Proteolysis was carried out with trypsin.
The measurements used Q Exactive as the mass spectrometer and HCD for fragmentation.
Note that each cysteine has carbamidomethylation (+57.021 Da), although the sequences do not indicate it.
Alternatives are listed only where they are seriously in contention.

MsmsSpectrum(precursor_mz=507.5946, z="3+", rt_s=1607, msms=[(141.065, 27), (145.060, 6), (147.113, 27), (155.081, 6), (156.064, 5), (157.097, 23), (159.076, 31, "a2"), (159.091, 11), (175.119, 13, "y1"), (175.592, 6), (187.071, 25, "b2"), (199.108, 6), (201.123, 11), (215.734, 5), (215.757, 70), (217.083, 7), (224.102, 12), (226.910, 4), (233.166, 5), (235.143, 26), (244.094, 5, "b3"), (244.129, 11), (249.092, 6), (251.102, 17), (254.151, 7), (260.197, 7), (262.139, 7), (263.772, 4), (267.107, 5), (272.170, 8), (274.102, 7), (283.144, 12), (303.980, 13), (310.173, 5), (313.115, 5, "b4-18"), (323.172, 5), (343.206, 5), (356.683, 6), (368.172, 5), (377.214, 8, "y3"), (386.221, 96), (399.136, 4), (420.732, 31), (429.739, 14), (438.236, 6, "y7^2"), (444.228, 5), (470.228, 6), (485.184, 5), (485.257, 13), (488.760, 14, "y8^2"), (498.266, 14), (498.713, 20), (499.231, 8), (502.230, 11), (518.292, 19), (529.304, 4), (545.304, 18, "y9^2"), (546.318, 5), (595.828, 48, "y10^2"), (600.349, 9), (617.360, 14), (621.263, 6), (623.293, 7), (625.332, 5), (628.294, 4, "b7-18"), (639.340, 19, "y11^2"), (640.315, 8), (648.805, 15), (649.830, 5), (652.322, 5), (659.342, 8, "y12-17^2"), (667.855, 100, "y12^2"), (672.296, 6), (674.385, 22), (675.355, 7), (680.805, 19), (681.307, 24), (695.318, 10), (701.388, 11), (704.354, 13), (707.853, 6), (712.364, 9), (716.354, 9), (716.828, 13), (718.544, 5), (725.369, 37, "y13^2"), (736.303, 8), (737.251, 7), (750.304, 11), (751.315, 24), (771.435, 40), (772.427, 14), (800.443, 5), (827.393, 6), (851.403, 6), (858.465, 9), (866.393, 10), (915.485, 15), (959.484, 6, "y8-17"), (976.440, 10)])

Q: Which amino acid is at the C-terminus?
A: Arginine, R.

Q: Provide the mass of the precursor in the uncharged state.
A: The neutral mass is 1519.762 Da, from (m/z − 1.00728) × 3.

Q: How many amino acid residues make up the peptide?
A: 14 residues.

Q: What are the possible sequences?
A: ADGSTITRNVETTR
Assignment confidence: almost certain
Likely also present: VGSPGVSVNAK, 2+, precursor 507.78. Ions: 147.113 = y1; 157.097 = b2; 244.129 = b3; 518.292 = y5; 617.360 = y6; 674.385 = y7; 771.435 = y8; 858.465 = y9; 915.485 = y10